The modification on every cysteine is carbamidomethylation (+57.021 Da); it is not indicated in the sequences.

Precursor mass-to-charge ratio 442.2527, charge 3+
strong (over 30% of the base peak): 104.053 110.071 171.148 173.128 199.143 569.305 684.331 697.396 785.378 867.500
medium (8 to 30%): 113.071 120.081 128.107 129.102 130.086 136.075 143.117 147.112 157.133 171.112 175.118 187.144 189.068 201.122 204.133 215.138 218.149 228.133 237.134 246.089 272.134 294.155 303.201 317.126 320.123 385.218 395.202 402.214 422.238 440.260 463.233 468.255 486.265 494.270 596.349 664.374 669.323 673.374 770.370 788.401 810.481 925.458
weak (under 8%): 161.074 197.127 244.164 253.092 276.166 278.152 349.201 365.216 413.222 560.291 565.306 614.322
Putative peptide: VVAGMGITGVHVGK
P(correct): 99%
PTMs: none | Chemical formula: C58H101N17O16S | Precursor error: +2.2 ppm | Explained intensity: 46% | Backbone bonds with an ion: 9 of 13 | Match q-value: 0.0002 | From protein: Cytochrome b-c1 complex subunit Rieske, mitochondrial (LOC116300614, A0A6P8IF78) | Measured neutral mass: 1323.736 Da | Order taken from the database: A3-M5, G9-V10
Marked peaks: immonium M = 104.053; immonium H = 110.071; y1-H2O = 129.102; y1-NH3 = 130.086; y1 = 147.112; a2 = 171.148; b2 = 199.143; y2 = 204.133; internal-VAG = 228.133; internal-GMG = 246.089; internal-GVH = 294.155; y3 = 303.201; internal-AGMG = 317.126; y7^2+ = 349.201; internal-TGVH = 395.202; y4 = 440.260; y6 = 596.349; y7 = 697.396; y8 = 810.481; y9 = 867.500

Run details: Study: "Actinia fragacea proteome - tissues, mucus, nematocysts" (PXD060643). Sample: Actinia fragacea. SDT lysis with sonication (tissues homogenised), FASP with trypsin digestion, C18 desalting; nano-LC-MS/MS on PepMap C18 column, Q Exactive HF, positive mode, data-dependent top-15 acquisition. Experimental condition: extract: SDT buffer protein extract, trypsin digest. Cleaved with trypsin. Spectra from Q Exactive HF.